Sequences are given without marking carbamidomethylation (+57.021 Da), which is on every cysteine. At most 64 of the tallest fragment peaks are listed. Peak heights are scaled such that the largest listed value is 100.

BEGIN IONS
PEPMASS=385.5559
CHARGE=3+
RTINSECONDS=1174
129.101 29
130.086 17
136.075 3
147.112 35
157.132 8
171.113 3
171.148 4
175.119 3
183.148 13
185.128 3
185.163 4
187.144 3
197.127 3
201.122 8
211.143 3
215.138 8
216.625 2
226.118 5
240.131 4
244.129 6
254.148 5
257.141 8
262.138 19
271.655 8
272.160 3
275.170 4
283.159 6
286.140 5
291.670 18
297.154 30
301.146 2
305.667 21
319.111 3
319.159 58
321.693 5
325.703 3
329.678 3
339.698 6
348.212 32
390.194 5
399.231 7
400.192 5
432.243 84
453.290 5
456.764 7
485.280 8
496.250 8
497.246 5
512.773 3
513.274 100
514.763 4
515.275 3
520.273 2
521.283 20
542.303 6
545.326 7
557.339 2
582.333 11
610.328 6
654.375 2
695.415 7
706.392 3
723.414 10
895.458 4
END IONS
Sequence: IERNPIIGDK
Confidence: confident, 99%
Runners-up: n/a
Modifications: none
Formula: C50H87N15O16
Matched intensity: 76%
Bond coverage: 9 of 9
Observed mass: 1153.646 Da
Residues the ladder does not order: none
Peak labels: 129.10 -> y1-H2O, 130.09 -> y1-NH3, 147.11 -> y1, 171.11 -> int(IG), 183.15 -> int(PI-CO), 211.14 -> int(PI), 215.14 -> a2, 216.63 -> y4 2+, 244.13 -> y2-H2O, 257.14 -> b4 2+, 262.14 -> y2, 286.14 -> int(IGD), 297.15 -> b5-NH3 2+, 301.15 -> y3-H2O, 305.67 -> b5 2+, 319.16 -> y3, 321.69 -> y6 2+, 399.23 -> b3, 400.19 -> int(ERN), 432.24 -> y4, 456.76 -> y8 2+, 485.28 -> a4, 496.25 -> b4-NH3, 497.25 -> int(ERNP), 512.77 -> y9-NH3 2+, 513.27 -> b4, 521.28 -> y9 2+, 545.33 -> y5, 582.33 -> a5, 610.33 -> b5, 695.42 -> a6, 723.41 -> b6

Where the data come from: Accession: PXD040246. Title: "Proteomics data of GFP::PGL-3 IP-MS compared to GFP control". Organism: Caenorhabditis elegans. Experimental condition: material: embryos; treatment: heat stress (26 °C); extract: GFP-Trap immunoprecipitation. Protease for the digest: trypsin. Fragmentation by HCD; spectra measured on Orbitrap Exploris 480.